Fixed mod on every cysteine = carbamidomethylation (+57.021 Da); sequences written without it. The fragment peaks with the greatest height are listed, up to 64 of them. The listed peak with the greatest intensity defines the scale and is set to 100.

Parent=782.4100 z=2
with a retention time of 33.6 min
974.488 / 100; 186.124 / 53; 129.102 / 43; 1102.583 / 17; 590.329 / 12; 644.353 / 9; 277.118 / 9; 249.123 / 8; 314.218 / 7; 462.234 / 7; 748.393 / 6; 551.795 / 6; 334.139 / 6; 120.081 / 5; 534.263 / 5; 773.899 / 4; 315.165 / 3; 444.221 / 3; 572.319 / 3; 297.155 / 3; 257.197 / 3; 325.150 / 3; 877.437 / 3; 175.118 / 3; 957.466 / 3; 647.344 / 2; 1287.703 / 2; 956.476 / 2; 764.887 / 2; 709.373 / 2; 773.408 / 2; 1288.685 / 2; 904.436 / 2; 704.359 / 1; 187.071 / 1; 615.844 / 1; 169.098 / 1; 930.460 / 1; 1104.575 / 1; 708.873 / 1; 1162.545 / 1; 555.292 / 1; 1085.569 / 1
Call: FEGKKPETLGSNTR (0.99)
Modified residues: none; Molecular formula: C67H110N20O23; Share of listed intensity explained: 83%; Cleavages seen: 10 of 13; Source protein: UDP-glucuronosyltransferase (Ugt2b34, Q8K154); Taxon: Mus musculus; Order taken from the database: G10-T13
Fragment annotation: 974.488 -> y9, 186.124 -> internal GK, 1102.583 -> y10, 590.329 -> b5, 644.353 -> y12++, 277.118 -> b2, 249.123 -> a2, 314.218 -> internal GKK, 462.234 -> b4, 748.393 -> y7, 551.795 -> y10++, 334.139 -> b3, 120.081 -> imm. F, 534.263 -> y5, 773.899 -> parent-NH3++, 315.165 -> internal EGK, 444.221 -> b4-H2O, 572.319 -> b5-H2O, 297.155 -> internal EGK-H2O, 257.197 -> internal KK, 877.437 -> y8, 175.118 -> y1, 957.466 -> y9-NH3, 647.344 -> y6, 1287.703 -> y12, 956.476 -> y9-H2O, 709.373 -> y13++ isotope, 773.408 -> parent-H2O++, 187.071 -> internal EG, 615.844 -> y11++, 708.873 -> y13++

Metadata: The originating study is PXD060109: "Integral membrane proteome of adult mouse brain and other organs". Material from Mus musculus was analysed. The sample: genotype: wild type; material: intestine; extract: integral membrane fraction (carbonate-extracted); time: adult. Protease: trypsin.